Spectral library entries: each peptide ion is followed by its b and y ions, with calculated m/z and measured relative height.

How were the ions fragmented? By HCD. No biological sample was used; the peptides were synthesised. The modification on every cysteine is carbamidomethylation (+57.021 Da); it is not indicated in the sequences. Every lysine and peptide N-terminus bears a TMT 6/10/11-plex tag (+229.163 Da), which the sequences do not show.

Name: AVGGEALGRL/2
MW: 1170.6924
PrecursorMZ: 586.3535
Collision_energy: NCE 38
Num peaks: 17
132.102 14 y1+
288.203 6 y2+
301.207 87 b1+
345.224 11 y3+
400.276 36 b2+
457.297 12 b3+
458.309 12 y4+
514.319 19 b4+
520.806 57 b9++
529.346 45 y5+
643.361 89 b5+
714.398 100 b6+
715.410 49 y7+
772.431 41 y8+
827.482 32 b7+
871.500 44 y9+
884.504 18 b8+

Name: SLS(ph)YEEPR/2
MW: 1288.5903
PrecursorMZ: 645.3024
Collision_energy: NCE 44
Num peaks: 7
175.119 68 y1+
272.172 100 y2+
317.202 20 b1+
401.214 5 y3+
430.286 10 b2+
530.257 2 y4+
693.320 3 y5+

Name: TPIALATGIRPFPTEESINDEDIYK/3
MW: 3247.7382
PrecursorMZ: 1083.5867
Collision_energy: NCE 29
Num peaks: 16
331.218 50 b1+
376.276 20 y1+
539.339 15 y2+
612.392 15 b4+
652.423 20 y3+
725.476 5 b5+
767.450 5 y4+
896.493 15 y5+
962.541 5 b16++
1011.520 5 y6+
1062.599 100 b18++
1177.134 10 b20++
1299.168 10 b22++
1355.710 5 b23++
1454.721 5 y10+
1459.771 25 y24++

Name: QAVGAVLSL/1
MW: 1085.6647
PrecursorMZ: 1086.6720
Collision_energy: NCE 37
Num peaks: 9
219.134 2 y2+
358.229 86 b1+
429.266 100 b2+
528.334 44 b3+
585.356 63 b4+
656.393 78 b5+
755.461 29 b6+
868.545 8 b7+
955.577 2 b8+

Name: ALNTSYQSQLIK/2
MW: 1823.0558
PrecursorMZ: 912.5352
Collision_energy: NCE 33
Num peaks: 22
301.207 49 b1+
376.276 100 y1+
414.291 37 b2+
489.360 38 y2+
528.334 29 b3+
602.444 21 y3+
629.382 20 b4+
716.414 22 b5+
730.502 9 y4+
817.534 24 y5+
879.477 18 b6+
945.593 13 y6+
1007.536 16 b7+
1094.568 8 b8+
1108.656 9 y7+
1195.688 13 y8+
1222.627 10 b9+
1296.736 7 y9+
1335.711 14 b10+
1410.779 8 y10+
1448.795 10 b11+
1523.863 4 y11+

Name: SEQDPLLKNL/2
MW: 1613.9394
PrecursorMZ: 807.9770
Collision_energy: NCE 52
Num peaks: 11
246.145 1 y2+
317.202 100 b1+
446.245 92 b2+
574.303 36 b3+
603.403 13 y3+
689.330 97 b4+
716.487 5 y4+
786.383 12 b5+
829.571 1 y5+
899.467 4 b6+
926.624 2 y6+

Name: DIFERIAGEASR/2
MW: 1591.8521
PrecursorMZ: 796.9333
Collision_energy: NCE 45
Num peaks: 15
175.119 57 y1+
262.151 7 y2+
333.188 26 y3+
345.197 100 b1+
430.241 2 y8++
458.281 34 b2+
462.231 3 y4+
519.252 8 y5+
590.289 16 y6+
605.350 25 b3+
624.838 11 y11++
630.843 5 b9++
703.373 17 y7+
734.392 17 b4+
890.493 2 b5+

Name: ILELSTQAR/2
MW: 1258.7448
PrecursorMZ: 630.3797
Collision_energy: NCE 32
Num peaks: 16
175.119 43 y1+
246.156 3 y2+
343.254 64 b1+
374.215 5 y3+
456.338 22 b2+
475.262 4 y4+
562.294 11 y5+
585.381 52 b3+
675.378 35 y6+
698.465 31 b4+
785.497 24 b5+
804.421 29 y7+
886.545 13 b6+
917.505 100 y8+
1014.603 19 b7+
1085.640 21 b8+

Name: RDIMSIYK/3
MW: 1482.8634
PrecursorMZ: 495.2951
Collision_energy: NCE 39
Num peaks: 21
193.639 5 b1++
251.153 69 b2++
270.173 4 y2++
307.695 11 b3++
373.215 14 b4++
376.276 61 y1+
386.271 3 b1+
416.731 39 b5++
473.273 11 b6++
501.298 9 b2+
539.339 100 y2+
554.805 7 b7++
614.382 4 b3+
652.423 14 y3+
739.455 21 y4+
745.423 4 b4+
832.455 11 b5+
870.496 3 y5+
945.539 5 b6+
983.580 3 y6+
1108.602 2 b7+

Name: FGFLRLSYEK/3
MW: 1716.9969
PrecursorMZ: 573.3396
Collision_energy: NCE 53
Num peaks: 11
253.163 63 y2++
376.276 58 y1+
377.239 41 b1+
425.760 6 b5++
434.260 100 b2+
505.318 29 y2+
581.328 87 b3+
668.382 10 y3+
694.413 19 b4+
755.414 13 y4+
868.498 4 y5+

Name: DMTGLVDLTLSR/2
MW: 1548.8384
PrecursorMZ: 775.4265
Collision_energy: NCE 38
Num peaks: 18
175.119 40 y1+
262.151 9 y2+
345.197 61 b1+
375.235 6 y3+
476.238 19 b2+
577.285 15 b3+
589.367 100 y5+
634.307 30 b4+
704.394 9 y6+
747.391 45 b5+
803.462 6 y7+
846.459 18 b6+
916.546 3 y8+
961.486 62 b7+
973.568 11 y9+
1074.615 17 y10+
1175.618 6 b9+
1205.656 21 y11+

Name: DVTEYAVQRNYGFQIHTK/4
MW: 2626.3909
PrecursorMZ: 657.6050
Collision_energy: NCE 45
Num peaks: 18
307.695 10 y3++
345.197 82 b1+
376.276 91 y1+
444.266 23 b2+
477.323 100 y2+
545.313 20 b3+
614.382 26 y3+
646.346 16 b9++
674.356 48 b4+
703.367 11 b10++
727.466 5 y4+
784.899 6 b11++
813.410 17 b12++
837.419 18 b5+
886.944 6 b13++
908.456 21 b6+
950.973 6 b14++
1007.525 6 b7+

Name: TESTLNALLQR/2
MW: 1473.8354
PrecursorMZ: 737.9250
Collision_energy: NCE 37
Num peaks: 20
175.119 80 y1+
303.178 14 y2+
331.218 32 b1+
414.259 1 y7++
416.262 9 y3+
460.260 38 b2+
529.346 8 y4+
547.292 20 b3+
600.383 14 y5+
648.340 51 b4+
714.426 17 y6+
761.424 49 b5+
827.510 18 y7+
875.467 66 b6+
928.557 17 y8+
946.504 100 b7+
1015.589 49 y9+
1059.588 51 b8+
1144.632 40 y10+
1172.672 18 b9+